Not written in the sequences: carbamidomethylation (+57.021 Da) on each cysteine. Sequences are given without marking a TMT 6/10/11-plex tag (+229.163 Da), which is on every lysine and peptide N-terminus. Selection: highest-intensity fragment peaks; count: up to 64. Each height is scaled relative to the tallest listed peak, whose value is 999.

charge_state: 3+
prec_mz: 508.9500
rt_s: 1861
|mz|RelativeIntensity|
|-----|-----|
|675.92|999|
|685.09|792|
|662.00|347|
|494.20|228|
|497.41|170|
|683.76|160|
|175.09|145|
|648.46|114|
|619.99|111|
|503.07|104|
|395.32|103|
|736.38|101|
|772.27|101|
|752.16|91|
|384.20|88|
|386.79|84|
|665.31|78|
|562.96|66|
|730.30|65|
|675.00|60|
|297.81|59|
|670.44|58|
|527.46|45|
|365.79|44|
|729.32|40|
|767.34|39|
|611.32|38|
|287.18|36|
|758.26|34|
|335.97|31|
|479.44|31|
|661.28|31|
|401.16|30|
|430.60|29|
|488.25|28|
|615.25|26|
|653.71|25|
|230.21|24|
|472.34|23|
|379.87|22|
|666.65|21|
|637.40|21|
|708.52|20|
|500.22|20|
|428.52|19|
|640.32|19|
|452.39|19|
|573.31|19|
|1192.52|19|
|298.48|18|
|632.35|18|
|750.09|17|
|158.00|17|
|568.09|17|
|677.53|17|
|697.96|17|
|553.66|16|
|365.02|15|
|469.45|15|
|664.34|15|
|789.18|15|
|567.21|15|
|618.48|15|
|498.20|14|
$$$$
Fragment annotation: nothing assigned
ID: not identified
Observed mass: 1523.828 Da

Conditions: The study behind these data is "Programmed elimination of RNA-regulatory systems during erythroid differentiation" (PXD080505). The study covers Homo sapiens and Mus musculus. Experimental condition: material: sorted blood reticulocytes; method: TMT multiplexed, SPS-MS3 with FAIMS; fraction: BPRP fraction 02. The proteins were cleaved with trypsin. Fragmentation = CID. Fragment tolerance: 0.5 m/z.